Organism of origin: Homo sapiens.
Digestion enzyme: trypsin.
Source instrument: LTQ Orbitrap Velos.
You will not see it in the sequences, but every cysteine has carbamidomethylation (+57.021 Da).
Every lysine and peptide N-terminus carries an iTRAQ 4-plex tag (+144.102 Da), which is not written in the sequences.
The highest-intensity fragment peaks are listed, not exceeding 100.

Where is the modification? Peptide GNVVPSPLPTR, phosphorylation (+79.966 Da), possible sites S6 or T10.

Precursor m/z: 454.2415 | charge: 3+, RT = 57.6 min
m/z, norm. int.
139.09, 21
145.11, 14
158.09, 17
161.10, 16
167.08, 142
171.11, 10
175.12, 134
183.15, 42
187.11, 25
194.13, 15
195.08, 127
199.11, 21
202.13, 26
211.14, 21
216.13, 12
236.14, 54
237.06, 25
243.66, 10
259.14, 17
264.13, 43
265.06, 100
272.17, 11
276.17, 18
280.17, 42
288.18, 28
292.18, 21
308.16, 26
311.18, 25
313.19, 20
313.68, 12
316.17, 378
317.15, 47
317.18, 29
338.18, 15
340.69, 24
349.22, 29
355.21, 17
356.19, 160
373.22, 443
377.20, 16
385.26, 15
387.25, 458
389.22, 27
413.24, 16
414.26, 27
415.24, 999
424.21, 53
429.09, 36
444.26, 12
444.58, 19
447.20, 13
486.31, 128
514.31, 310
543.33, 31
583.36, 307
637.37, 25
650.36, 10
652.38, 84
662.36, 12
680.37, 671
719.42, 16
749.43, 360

The modification is placed on S6, which gives GNVVPS[+79.9663]PLPTR. Looking at y3 at 373.22, y4 at 486.31 and y5 at 583.36, the match is with S6, not with T10.

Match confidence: near certain, 99%
Annotation: 175.12 y1, 276.17 y2, 373.22 y3, 187.11 y3++, 486.31 y4, 583.36 y5, 292.18 y5++, 424.21 y7++, 202.13 b1, 316.17 b2, 415.24 b3, 514.31 b4, 158.09 y1-NH3, 259.14 y2-NH3, 355.21 y3-H2O, 356.19 y3-NH3, 652.38 y6-H3PO4, 749.43 y7-H3PO4, 288.18 a2, 387.25 a3, 171.11 int PT-CO, 183.15 int PL-CO, 199.11 int PT, 211.14 int PL, 237.06 int PS[+79.9663]-CO, 265.06 int PS[+79.9663], 313.19 int NVV, 145.11 whole tag, 317.18 b2 13C